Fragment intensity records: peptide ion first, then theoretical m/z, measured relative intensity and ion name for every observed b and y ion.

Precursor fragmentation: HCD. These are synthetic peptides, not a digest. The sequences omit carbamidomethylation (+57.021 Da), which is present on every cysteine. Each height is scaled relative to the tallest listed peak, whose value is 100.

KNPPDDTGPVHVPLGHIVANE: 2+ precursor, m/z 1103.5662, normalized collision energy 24
1. 552.278 -> 6 = b5
2. 667.305 -> 11 = b6
3. 682.352 -> 2 = y6
4. 739.373 -> 3 = y7
5. 825.374 -> 1 = b8
6. 831.423 -> 4 = b16^2+
7. 852.457 -> 1 = y8
8. 887.965 -> 14 = b17^2+
9. 933.971 -> 2 = y18^2+
10. 937.500 -> 16 = b18^2+
11. 949.510 -> 23 = y9
12. 973.018 -> 12 = b19^2+
13. 982.497 -> 100 = y19^2+
14. 1021.495 -> 3 = b10
15. 1030.040 -> 11 = b20^2+
16. 1039.519 -> 20 = y20^2+
17. 1048.579 -> 3 = y10
18. 1158.554 -> 3 = b11
19. 1185.637 -> 1 = y11
20. 1257.622 -> 11 = b12

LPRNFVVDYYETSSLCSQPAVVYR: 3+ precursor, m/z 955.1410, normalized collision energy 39
1. 175.119 -> 54 = y1
2. 211.144 -> 5 = b2
3. 338.182 -> 30 = y2
4. 367.245 -> 18 = b3
5. 437.251 -> 38 = y3
6. 471.264 -> 10 = b8^2+
7. 481.288 -> 6 = b4
8. 536.319 -> 12 = y4
9. 607.356 -> 6 = y5
10. 628.357 -> 17 = b5
11. 704.409 -> 95 = y6
12. 727.425 -> 20 = b6
13. 826.493 -> 18 = b7
14. 832.468 -> 15 = y7
15. 919.500 -> 33 = y8
16. 941.520 -> 100 = b8
17. 1079.530 -> 42 = y9
18. 1104.584 -> 32 = b9
19. 1192.614 -> 14 = y10
20. 1267.647 -> 10 = b10
21. 1279.646 -> 13 = y11
22. 1366.678 -> 4 = y12
23. 1396.690 -> 7 = b11
24. 1467.726 -> 5 = y13

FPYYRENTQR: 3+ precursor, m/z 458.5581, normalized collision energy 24
1. 245.128 -> 4 = b2
2. 402.210 -> 1 = y6^2+
3. 483.741 -> 20 = y7^2+
4. 565.273 -> 83 = y8^2+
5. 613.799 -> 100 = y9^2+

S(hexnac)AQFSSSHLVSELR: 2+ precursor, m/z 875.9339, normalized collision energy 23
1. 175.119 -> 24 = y1
2. 288.203 -> 91 = y2
3. 490.214 -> 17 = b3
4. 504.278 -> 100 = y4
5. 603.346 -> 53 = y5
6. 631.330 -> 40 = y11^2+
7. 695.360 -> 62 = y12^2+
8. 716.430 -> 17 = y6
9. 853.489 -> 22 = y7
10. 940.521 -> 22 = y8
11. 1027.553 -> 56 = y9
12. 1114.585 -> 96 = y10
13. 1148.522 -> 23 = b9
14. 1247.590 -> 54 = b10
15. 1261.654 -> 77 = y11

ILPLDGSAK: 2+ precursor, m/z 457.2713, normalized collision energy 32
1. 147.113 -> 6 = y1
2. 218.150 -> 3 = y2
3. 227.175 -> 18 = b2
4. 305.182 -> 3 = y3
5. 344.187 -> 95 = y7^2+
6. 362.203 -> 19 = y4
7. 400.729 -> 2 = y8^2+
8. 477.230 -> 36 = y5
9. 590.314 -> 29 = y6
10. 687.367 -> 100 = y7
11. 800.451 -> 3 = y8

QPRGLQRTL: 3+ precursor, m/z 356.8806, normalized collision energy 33
1. 132.102 -> 10 = y1
2. 226.119 -> 4 = b2
3. 233.150 -> 15 = y2
4. 389.251 -> 38 = y3
5. 418.746 -> 6 = b7^2+
6. 439.241 -> 6 = b4
7. 469.270 -> 6 = b8^2+
8. 470.788 -> 52 = y8^2+
9. 517.309 -> 100 = y4
10. 552.325 -> 17 = b5
11. 630.393 -> 6 = y5
12. 680.384 -> 8 = b6
13. 687.415 -> 17 = y6

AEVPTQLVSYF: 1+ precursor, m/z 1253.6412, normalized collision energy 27
1. 201.087 -> 5 = b2
2. 300.155 -> 10 = b3
3. 329.150 -> 3 = y2
4. 397.208 -> 5 = b4
5. 739.398 -> 100 = b7
6. 756.393 -> 4 = y6
7. 838.467 -> 59 = b8
8. 925.499 -> 17 = b9
9. 954.493 -> 49 = y8
10. 1053.562 -> 11 = y9
11. 1088.562 -> 11 = b10

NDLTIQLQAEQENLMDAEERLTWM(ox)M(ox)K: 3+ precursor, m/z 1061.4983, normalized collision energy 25
1. 230.077 -> 29 = b2
2. 294.148 -> 2 = y2
3. 343.161 -> 40 = b3
4. 441.184 -> 3 = y3
5. 444.209 -> 45 = b4
6. 499.252 -> 1 = y7^2+
7. 557.293 -> 10 = b5
8. 627.263 -> 4 = y4
9. 663.813 -> 3 = y10^2+
10. 685.352 -> 12 = b6
11. 721.326 -> 3 = y11^2+
12. 728.311 -> 2 = y5
13. 786.846 -> 5 = y12^2+
14. 798.436 -> 15 = b7
15. 841.395 -> 1 = y6
16. 843.388 -> 2 = y13^2+
17. 900.410 -> 4 = y14^2+
18. 926.494 -> 4 = b8
19. 964.931 -> 11 = y15^2+
20. 997.531 -> 2 = b9
21. 1126.538 -> 3 = y8
22. 1129.000 -> 68 = y18^2+
23. 1193.030 -> 71 = y19^2+
24. 1249.572 -> 83 = y20^2+
25. 1313.601 -> 100 = y21^2+
26. 1326.618 -> 5 = y10
27. 1370.143 -> 48 = y22^2+
28. 1420.667 -> 43 = y23^2+
29. 1477.209 -> 4 = y24^2+
30. 1572.686 -> 2 = y12

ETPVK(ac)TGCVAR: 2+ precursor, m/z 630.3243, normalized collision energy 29
1. 175.119 -> 2 = y1
2. 231.098 -> 3 = b2
3. 246.156 -> 2 = y2
4. 345.224 -> 1 = y3
5. 417.219 -> 5 = y7^2+
6. 466.753 -> 2 = y8^2+
7. 505.255 -> 1 = y4
8. 515.279 -> 100 = y9^2+
9. 562.277 -> 12 = y5
10. 565.803 -> 3 = y10^2+
11. 663.324 -> 27 = y6
12. 833.430 -> 25 = y7
13. 932.498 -> 6 = y8
14. 1029.551 -> 16 = y9

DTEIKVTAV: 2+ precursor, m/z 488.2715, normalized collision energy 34
1. 118.086 -> 100 = y1
2. 189.123 -> 53 = y2
3. 217.082 -> 63 = b2
4. 290.171 -> 8 = y3
5. 346.124 -> 47 = b3
6. 389.239 -> 5 = y4
7. 394.213 -> 1 = b7^2+
8. 429.732 -> 1 = b8^2+
9. 430.758 -> 1 = y8^2+
10. 459.209 -> 17 = b4
11. 517.334 -> 35 = y5
12. 587.304 -> 3 = b5
13. 630.419 -> 25 = y6
14. 686.372 -> 11 = b6
15. 759.461 -> 17 = y7
16. 787.420 -> 8 = b7
17. 858.457 -> 6 = b8

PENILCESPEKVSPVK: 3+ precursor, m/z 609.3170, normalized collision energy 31
1. 147.113 -> 98 = y1
2. 227.103 -> 100 = b2
3. 246.181 -> 10 = y2
4. 341.146 -> 93 = b3
5. 343.234 -> 38 = y3
6. 430.266 -> 37 = y4
7. 442.266 -> 54 = y8^2+
8. 454.230 -> 57 = b4
9. 485.782 -> 45 = y9^2+
10. 529.334 -> 24 = y5
11. 550.303 -> 19 = y10^2+
12. 567.314 -> 39 = b5
13. 630.319 -> 70 = y11^2+
14. 649.308 -> 7 = b11^2+
15. 657.429 -> 24 = y6
16. 686.861 -> 96 = y12^2+
17. 698.842 -> 9 = b12^2+
18. 727.344 -> 17 = b6
19. 742.359 -> 17 = b13^2+
20. 743.403 -> 31 = y13^2+
21. 786.472 -> 14 = y7
22. 790.885 -> 8 = b14^2+
23. 800.424 -> 90 = y14^2+
24. 840.419 -> 6 = b15^2+
25. 856.387 -> 31 = b7
26. 864.945 -> 60 = y15^2+
27. 883.525 -> 100 = y8
28. 943.419 -> 18 = b8
29. 970.557 -> 41 = y9
30. 1099.599 -> 29 = y10
31. 1259.630 -> 40 = y11
32. 1372.714 -> 17 = y12

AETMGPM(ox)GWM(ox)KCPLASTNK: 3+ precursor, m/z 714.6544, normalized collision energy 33
1. 147.113 -> 22 = y1
2. 201.087 -> 100 = b2
3. 261.156 -> 27 = y2
4. 302.135 -> 54 = b3
5. 362.203 -> 32 = y3
6. 449.235 -> 50 = y4
7. 520.273 -> 40 = y5
8. 583.289 -> 7 = y10^2+
9. 633.357 -> 30 = y6
10. 704.839 -> 8 = y12^2+
11. 730.409 -> 72 = y7
12. 778.357 -> 5 = y13^2+
13. 826.883 -> 20 = y14^2+
14. 855.394 -> 58 = y15^2+
15. 890.440 -> 34 = y8
16. 920.914 -> 9 = y16^2+
17. 971.438 -> 26 = y17^2+
18. 1018.535 -> 18 = y9
19. 1035.959 -> 5 = y18^2+
20. 1165.570 -> 9 = y10
21. 1351.650 -> 5 = y11

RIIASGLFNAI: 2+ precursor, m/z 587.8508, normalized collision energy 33
1. 132.102 -> 15 = y1
2. 203.139 -> 15 = y2
3. 270.192 -> 2 = b2
4. 317.182 -> 3 = y3
5. 356.229 -> 4 = b7^2+
6. 383.277 -> 8 = b3
7. 429.763 -> 4 = b8^2+
8. 454.314 -> 7 = b4
9. 486.785 -> 2 = b9^2+
10. 522.303 -> 30 = b10^2+
11. 541.346 -> 6 = b5
12. 598.367 -> 30 = b6
13. 711.451 -> 100 = b7
14. 858.520 -> 49 = b8
15. 972.562 -> 24 = b9
16. 1043.600 -> 8 = b10